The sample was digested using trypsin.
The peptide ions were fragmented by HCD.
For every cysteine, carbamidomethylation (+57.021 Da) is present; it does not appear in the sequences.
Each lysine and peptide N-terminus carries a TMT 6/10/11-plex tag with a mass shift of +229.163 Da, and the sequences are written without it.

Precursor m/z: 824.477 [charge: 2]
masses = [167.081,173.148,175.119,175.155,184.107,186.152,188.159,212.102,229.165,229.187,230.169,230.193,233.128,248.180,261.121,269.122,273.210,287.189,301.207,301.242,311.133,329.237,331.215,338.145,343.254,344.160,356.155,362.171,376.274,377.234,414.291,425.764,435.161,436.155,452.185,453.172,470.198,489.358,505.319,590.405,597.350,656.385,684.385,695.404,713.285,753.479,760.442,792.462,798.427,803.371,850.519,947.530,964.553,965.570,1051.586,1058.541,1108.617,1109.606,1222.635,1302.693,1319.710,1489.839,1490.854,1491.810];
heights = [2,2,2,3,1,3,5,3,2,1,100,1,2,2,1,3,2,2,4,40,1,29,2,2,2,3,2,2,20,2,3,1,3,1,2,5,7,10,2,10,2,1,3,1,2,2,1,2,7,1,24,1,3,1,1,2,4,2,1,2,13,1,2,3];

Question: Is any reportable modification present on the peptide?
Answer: None to report.

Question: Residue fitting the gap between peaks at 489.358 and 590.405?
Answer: Measured gap 101.047 versus residue mass 101.048: a match to threonine (T).

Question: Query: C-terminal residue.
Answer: It is lysine (K).

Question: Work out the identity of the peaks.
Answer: 184.107 [internal PN-CO], 212.102 [internal PN], 230.169 [whole tag], 233.128 [internal PY-CO], 261.121 [internal PY], 269.122 [internal PNG], 301.242 [a1], 329.237 [b1], 344.160 [internal PYT-H2O], 356.155 [internal PNGS], 362.171 [internal PYT], 376.274 [y1], 425.764 [y5^2], 470.198 [internal PNGSN], 489.358 [y2], 590.405 [y3], 597.350 [b4], 656.385 [a5], 684.385 [b5], 798.427 [b6], 850.519 [y5], 947.530 [y6-NH3], 1051.586 [y7], 1058.541 [b8], 1108.617 [y8], 1302.693 [y10-NH3], 1319.710 [y10]

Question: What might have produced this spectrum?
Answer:
#1 VPNGSNPYTLK	0.99